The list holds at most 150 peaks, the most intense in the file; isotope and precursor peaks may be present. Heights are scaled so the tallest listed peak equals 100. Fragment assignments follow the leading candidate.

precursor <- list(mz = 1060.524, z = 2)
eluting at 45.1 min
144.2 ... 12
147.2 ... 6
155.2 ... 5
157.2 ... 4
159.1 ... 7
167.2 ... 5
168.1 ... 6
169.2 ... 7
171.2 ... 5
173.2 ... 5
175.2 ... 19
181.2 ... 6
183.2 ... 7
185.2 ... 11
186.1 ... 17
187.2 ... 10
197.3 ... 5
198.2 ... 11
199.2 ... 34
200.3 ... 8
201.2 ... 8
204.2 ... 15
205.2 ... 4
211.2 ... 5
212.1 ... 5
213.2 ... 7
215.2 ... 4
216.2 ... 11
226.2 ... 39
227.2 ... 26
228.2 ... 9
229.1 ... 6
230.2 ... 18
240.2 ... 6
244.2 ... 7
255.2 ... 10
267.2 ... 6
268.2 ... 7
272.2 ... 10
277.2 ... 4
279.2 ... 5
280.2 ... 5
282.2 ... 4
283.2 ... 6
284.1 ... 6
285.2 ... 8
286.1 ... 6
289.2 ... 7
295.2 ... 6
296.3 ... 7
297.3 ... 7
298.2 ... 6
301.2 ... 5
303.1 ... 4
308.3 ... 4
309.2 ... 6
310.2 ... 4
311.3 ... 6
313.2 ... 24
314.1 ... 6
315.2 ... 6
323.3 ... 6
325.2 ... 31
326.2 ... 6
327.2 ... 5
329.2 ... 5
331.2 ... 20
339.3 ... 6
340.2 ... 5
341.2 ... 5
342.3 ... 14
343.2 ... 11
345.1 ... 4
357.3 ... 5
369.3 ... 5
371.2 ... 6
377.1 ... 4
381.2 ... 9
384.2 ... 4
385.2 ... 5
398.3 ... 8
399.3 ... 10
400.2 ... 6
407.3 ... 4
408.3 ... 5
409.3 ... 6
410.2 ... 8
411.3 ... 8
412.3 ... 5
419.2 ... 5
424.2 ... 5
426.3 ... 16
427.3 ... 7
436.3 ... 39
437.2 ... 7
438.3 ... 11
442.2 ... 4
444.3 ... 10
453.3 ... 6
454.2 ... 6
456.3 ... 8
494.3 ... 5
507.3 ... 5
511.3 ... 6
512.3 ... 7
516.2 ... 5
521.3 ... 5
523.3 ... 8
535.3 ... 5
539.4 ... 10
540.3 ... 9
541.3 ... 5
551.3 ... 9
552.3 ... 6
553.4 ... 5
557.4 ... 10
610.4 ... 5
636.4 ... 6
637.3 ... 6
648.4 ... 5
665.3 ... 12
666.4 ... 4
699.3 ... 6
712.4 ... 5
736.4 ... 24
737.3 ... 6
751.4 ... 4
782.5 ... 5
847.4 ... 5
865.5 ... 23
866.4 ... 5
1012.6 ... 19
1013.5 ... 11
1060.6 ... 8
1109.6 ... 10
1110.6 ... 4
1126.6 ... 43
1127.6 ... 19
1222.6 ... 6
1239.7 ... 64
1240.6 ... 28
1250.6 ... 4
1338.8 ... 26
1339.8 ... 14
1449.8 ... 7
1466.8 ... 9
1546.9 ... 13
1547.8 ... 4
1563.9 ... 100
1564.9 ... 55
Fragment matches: 175.2 y1, 289.2 y2, 436.3 y3, 551.3 y4, 665.3 y5, 736.4 y6, 865.5 y7, 1012.6 y8, 1126.6 y9, 1239.7 y10, 1338.8 y11, 1466.8 y12, 1563.9 y13, 342.3 b3, 456.3 b4, 557.4 b5, 782.5 b7, 157.2 y1-H2O, 272.2 y2-NH3, 648.4 y5-NH3, 847.4 y7-H2O, 1109.6 y9-NH3, 1222.6 y10-NH3, 1449.8 y12-NH3, 1546.9 y13-NH3, 438.3 b4-H2O, 539.4 b5-H2O, 636.4 b6-H2O, 199.2 a2, 437.2 y3 M+1, 666.4 y5 M+1, 737.3 y6 M+1, 866.4 y7 M+1, 1013.5 y8 M+1, 1110.6 y9-NH3 M+1, 1127.6 y9 M+1, 1240.6 y10 M+1, 1339.8 y11 M+1, 1547.8 y13-NH3 M+1, 1564.9 y13 M+1
Potential peptides:
#1 LLDNTPQVLNFEANDFNR (99%)
Chemical formula: C93H142N26O31; Calculated monoisotopic mass: 2119.0334 Da; Source protein: Apolipophorins (LOC408961, A0A7M7SQ18); Protein's organism: Apis mellifera; Cleavage: one end was not made by the enzyme; Order not shown by the fragments: L1-D3

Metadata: The sample is from Apis mellifera. Hemolymph hemocytes pelleted, washed with EDTA-DPBS or EDTA-ABC, cell-surface shaving with trypsin 1 h at 37°C, supernatant further digested 16 h, Omix tip cleanup; nano LC (uPAC column) on Orbitrap Exploris 240, 60 min DDA shotgun. Recorded for this sample: material: hemocytes; extract: cell-surface tryptic shaving peptides. The proteins had been digested by trypsin. The fragmentation method was HCD, and the measurements were made on Orbitrap Exploris 240. Expect fragment mass errors of up to 0.5 m/z.